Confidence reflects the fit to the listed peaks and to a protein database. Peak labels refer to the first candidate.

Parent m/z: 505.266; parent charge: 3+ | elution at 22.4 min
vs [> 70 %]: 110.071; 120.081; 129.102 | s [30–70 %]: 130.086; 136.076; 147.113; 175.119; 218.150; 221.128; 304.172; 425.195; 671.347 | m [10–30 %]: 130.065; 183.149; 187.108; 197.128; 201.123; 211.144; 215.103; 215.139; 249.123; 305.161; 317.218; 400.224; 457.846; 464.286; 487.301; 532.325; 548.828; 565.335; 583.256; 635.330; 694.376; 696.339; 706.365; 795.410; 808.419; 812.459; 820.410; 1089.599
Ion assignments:
y1 +K: 147.113
y2 +A: 218.150
y3 +V: 317.218
y4 +F: 464.286
y5 +T: 565.335
y6 +E: 694.376
y7 +N: 808.419
y10 +PLA: 1089.599
b3 +C[Propionamide]LH: 425.195
b5 +PL: 635.330
b6 +A: 706.365
b7 +N: 820.410
y1-H2O: 129.102
y1-NH3: 130.086
y2-NH3: 201.123
int(PL-CO): 183.149
int(PL): 211.144
int(TF-CO): 221.128
int(TF): 249.123
imm. H: 110.071
imm. F: 120.081
Proposed peptide: C[Propionamide]LHPLANETFVAK 99%
Mods: propionamide on C1
Elemental formula: C68H108N18O19S
Intensity explained: 64%
Backbone bonds with an ion: 9 of 12
Species: Homo sapiens
Neutral mass: 1512.776 Da

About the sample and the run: The sample comes from Homo sapiens. Pathological Tau was isolated from post-mortem brain tissue of people with different tauopathies to find disease-specific molecular features. This subset compares progressive supranuclear palsy, corticobasal degeneration and Pick's disease in one brain region (Brodmann area 39). Protease for the digest: trypsin. Instrument and fragmentation method: Q Exactive HF, HCD.